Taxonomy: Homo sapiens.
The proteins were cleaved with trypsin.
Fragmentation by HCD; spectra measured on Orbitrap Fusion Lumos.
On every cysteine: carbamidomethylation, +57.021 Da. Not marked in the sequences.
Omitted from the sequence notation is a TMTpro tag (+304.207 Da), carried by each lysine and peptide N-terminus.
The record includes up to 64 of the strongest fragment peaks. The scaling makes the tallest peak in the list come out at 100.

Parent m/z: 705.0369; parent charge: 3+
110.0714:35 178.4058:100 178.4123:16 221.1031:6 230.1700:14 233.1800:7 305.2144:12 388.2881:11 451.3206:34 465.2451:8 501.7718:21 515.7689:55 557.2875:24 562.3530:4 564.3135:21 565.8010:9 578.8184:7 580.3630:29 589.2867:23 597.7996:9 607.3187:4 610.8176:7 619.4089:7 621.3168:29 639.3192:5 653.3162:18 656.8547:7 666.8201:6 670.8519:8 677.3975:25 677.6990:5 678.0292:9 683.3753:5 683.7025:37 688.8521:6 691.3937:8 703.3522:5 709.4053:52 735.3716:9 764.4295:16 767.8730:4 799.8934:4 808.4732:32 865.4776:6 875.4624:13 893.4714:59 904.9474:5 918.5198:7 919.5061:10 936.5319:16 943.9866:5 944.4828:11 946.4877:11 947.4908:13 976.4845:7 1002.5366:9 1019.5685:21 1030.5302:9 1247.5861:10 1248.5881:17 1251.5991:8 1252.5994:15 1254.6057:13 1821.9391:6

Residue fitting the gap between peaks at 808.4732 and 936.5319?
A residue mass of 128.0586, that of glutamine (Q), matches the observed gap of 128.0587.

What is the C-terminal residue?
Lysine, written K.

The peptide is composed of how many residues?
12 residues long.

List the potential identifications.
CVISEHM(ox)QVEEK
Chance of being right: 99%
Competing matches: none close

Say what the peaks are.
110.0714 [H immonium] | 305.2144 [whole tag] | 451.3206 [y1] | 465.2451 [b1] | 515.7689 [b6^2] | 562.3530 [y2-H2O] | 564.3135 [b2] | 578.8184 [y7-CH4SO^2] | 580.3630 [y2] | 589.2867 [b7^2] | 610.8176 [y7^2] | 653.3162 [b8^2] | 666.8201 [y8-NH3^2] | 677.3975 [b3] | 683.7025 [parent-CH4SO^3] | 691.3937 [y3-H2O] | 709.4053 [y3] | 764.4295 [b4] | 808.4732 [y4] | 865.4776 [a5] | 875.4624 [b5-H2O] | 893.4714 [b5] | 918.5198 [y5-H2O] | 919.5061 [y5-NH3] | 936.5319 [y5] | 1002.5366 [a6] | 1019.5685 [y6-CH4SO] | 1030.5302 [b6]

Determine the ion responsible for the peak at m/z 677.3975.
m/z 677.3975 is labelled b3, which refers to the first 3 residues (CVI), charge 1+.

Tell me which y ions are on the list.
y1, y2, y3, y4, y5 and y7.

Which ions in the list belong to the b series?
b1, b2, b3, b4, b5, b6, b7 and b8.